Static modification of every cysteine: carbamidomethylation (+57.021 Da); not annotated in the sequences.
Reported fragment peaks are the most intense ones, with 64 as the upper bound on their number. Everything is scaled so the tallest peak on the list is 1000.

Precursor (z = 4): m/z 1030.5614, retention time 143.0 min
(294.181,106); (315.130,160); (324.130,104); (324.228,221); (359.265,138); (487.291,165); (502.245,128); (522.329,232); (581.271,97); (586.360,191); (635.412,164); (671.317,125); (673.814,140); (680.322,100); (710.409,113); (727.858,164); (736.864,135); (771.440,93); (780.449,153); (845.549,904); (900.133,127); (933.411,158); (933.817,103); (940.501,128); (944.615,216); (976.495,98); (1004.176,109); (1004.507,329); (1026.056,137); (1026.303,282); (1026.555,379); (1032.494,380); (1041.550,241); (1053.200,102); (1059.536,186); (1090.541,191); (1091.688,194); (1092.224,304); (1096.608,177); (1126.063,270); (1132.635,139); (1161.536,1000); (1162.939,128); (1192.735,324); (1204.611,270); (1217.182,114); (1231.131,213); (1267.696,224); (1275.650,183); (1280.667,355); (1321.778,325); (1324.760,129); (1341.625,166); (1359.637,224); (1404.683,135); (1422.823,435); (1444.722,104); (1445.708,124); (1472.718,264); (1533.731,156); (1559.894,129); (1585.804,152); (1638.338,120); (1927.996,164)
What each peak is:
| m/z | ion |
|---|---|
| 1161.536 | b10 |
| 845.549 | y7 |
| 1422.823 | y12 |
| 1032.494 | b9 |
| 1026.555 | p-17^4+ M+1 |
| 1280.667 | b24^2+ |
| 1321.778 | y11 |
| 1192.735 | y10 |
| 1092.224 | b30^3+ |
| 1026.303 | p-17^4+ |
| 1126.063 | b21^2+ |
| 1472.718 | b13 |
| 522.329 | y4 |
| 1267.696 | y23^2+ |
| 1359.637 | b12 |
| 324.228 | PIL internal |
| 944.615 | y8 |
| 1231.131 | b23^2+ |
| 1091.688 | y9 |
| 586.360 | PILYV internal |
| 1090.541 | b20^2+ |
| 1096.608 | y19^2+ |
| 1341.625 | b12-18 |
| 487.291 | PILY internal |
| 1927.996 | b18 |
| 727.858 | b13-18^2+ |
| 635.412 | y5 |
| 780.449 | y13^2+ |
| 1585.804 | b14 |
| 359.265 | y3 |
| 1026.056 | p-18^4+ |
| 736.864 | b13^2+ |
| 1559.894 | y13 |
| 502.245 | b4 |
| 671.317 | b12-18^2+ |
| 1217.182 | y22^2+ |
| 1444.722 | a13 |
| 324.130 | AHD internal |
| 680.322 | b12^2+ |
| 976.495 | b27^3+ |
| 581.271 | b10^2+ |
| 771.440 | y13-18^2+ |
Best match: VMDRPGNYVEPTIITGLAHDAPIVHTETFVPILYVLK, 0.90
Modified residues: none
Elemental formula: C191H300N46O53S
Mass error: +6.1 ppm
Share of listed intensity explained: 75%
Bond coverage: 21 of 36
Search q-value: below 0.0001
Protein: Alpha-aminoadipic semialdehyde dehydrogenase (aldh7a1, A0A8P4GDB5)
Residues: 404-440
Organism: Dicentrarchus labrax
Precursor neutral mass: 4118.216 Da

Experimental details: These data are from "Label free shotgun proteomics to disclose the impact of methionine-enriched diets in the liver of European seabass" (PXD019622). The sample originates from Dicentrarchus labrax. The sample: material: liver; time: 85 days of feeding. Proteins were digested with trypsin. Instrument of acquisition: Q Exactive.